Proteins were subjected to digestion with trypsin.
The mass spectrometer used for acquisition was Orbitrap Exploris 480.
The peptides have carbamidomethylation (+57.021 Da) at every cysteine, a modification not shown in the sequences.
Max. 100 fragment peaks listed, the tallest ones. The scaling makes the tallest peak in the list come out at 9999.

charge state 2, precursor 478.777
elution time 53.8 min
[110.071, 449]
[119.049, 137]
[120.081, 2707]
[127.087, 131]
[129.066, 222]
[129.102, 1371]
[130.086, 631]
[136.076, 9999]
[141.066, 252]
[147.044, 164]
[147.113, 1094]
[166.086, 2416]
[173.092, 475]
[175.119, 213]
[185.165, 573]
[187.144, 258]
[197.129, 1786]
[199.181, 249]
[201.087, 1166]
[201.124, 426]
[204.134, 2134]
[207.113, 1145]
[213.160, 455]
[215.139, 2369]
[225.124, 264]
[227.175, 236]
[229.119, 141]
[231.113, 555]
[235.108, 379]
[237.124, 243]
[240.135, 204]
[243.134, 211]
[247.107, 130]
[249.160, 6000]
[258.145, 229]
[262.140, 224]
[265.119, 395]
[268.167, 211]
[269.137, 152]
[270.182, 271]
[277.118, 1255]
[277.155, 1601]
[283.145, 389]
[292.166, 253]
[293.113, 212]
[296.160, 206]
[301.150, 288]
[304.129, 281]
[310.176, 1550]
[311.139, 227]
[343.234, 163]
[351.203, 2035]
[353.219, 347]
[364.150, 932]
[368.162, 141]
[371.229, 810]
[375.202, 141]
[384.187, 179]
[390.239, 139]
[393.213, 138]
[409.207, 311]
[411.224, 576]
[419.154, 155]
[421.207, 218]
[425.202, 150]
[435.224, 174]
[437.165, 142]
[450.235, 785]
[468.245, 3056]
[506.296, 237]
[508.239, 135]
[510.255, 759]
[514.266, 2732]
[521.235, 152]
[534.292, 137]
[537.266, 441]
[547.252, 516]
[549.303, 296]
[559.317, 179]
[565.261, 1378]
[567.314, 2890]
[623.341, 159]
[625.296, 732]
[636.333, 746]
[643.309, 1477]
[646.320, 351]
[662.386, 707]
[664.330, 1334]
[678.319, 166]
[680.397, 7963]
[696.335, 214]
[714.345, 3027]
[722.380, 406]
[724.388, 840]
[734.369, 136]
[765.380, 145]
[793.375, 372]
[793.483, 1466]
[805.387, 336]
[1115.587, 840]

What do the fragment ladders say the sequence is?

Precursor m/z 478.777, charge 2+, neutral mass 955.539 Da.

y series, read from the C-terminus, beginning at water plus a proton (19.018):
y1 147.113: +128.095 = K
y2 310.176: +163.063 = Y
y3 411.224: +101.048 = T
y4 468.245: +57.021 = G
y5 567.314: +99.069 = V
y6 680.397: +113.083 = L/I
y7 793.483: +113.086 = L/I
From the last y ion up to MH+: 163.06 = Y

b ladder as read from the N-terminus, with a proton (1.007) as the base:
b2 277.155: +276.148 = a mass that would fit L/I + Y
b3 390.239: +113.084 = L/I

The matched peptide is YIIVGTYK, calculated mass 955.538 Da. The mass differences alone cannot distinguish L from I.

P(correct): 0.99
Assignments:
mz,ion
147.113,y1+
310.176,y2+
411.224,y3+
468.245,y4+
567.314,y5+
680.397,y6+
793.483,y7+
277.155,b2+
390.239,b3+
129.102,y1-H2O+
130.086,y1-NH3+
292.166,y2-H2O+
393.213,y3-H2O+
450.235,y4-H2O+
549.303,y5-H2O+
662.386,y6-H2O+
249.160,a2+
185.165,int. IV-CO
199.181,int. II-CO
213.160,int. IV
227.175,int. II
237.124,int. TY-CO
240.135,int. VGT-H2O
247.107,int. TY-H2O
258.145,int. VGT
265.119,int. TY
270.182,int. IVG
371.229,int. IVGT
421.207,int. VGTY
136.076,Y immonium